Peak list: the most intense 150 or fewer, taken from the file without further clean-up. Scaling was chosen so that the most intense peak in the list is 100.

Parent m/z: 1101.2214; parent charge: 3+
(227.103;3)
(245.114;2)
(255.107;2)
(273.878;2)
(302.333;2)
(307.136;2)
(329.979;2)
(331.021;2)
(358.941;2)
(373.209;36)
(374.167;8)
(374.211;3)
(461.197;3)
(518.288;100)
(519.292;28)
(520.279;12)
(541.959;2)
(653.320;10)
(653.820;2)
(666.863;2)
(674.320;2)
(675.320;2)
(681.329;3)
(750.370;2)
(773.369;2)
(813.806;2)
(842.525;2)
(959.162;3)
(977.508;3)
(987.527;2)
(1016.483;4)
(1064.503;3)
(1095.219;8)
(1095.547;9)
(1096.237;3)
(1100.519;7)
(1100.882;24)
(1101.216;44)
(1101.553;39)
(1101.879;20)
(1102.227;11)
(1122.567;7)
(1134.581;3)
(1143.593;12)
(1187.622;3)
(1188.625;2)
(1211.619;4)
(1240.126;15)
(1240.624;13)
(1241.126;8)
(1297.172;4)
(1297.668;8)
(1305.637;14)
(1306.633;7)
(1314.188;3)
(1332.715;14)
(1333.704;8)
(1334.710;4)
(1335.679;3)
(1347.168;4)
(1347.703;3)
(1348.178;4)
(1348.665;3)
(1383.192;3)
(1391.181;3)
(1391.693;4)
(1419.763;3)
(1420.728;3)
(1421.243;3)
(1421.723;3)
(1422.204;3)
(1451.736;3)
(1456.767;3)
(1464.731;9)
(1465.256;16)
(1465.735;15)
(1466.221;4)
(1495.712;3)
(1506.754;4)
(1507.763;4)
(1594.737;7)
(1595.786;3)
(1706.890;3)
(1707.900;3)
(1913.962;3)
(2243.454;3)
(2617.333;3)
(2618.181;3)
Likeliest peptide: STNASFTLGHGFQFVSLSSPLHNHTLFPEK selected as M+1 (very likely, 90%)
Chemical formula: C151H222N40O44 | Taxon: Homo sapiens | Measured neutral mass: 3300.642 Da (M+1 peak)
Peak labels: y3 at 373.209 | y4 at 520.279 | y9 at 1122.567 | y11 at 1332.715 | y11++ at 666.863 | y12 at 1419.763 | y13 at 1506.754 | y15 at 1706.890 | y21++ at 1211.619 | y22++ at 1240.126 | y25++ at 1420.728 | b4 at 374.167 | b5 at 461.197 | b10 at 1016.483 | b14 at 1495.712 | b15 at 1594.737 | b26++ at 1391.181 | b27++ at 1464.731 | y20-NH3++ at 1134.581 | prec-NH3+++ at 1095.219 | prec+++ at 1100.882 | y3 13C at 374.211 | prec-NH3+++ 13C at 1095.547 | prec+++ 13C at 1101.216 | prec+++ 13C2 at 1101.553 | prec+++ 13C3 at 1101.879 | y22++ 13C at 1240.624 | y22++ 13C2 at 1241.126 | b26++ 13C at 1391.693 | y13 13C at 1507.763 | y15 13C at 1707.900

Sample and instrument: Taxon: Homo sapiens. Conditions of this sample: strain: U2OS; extract: His10-SUMO-2 conjugate purification (denaturing). The digestion used trypsin. Fragmentation | HCD.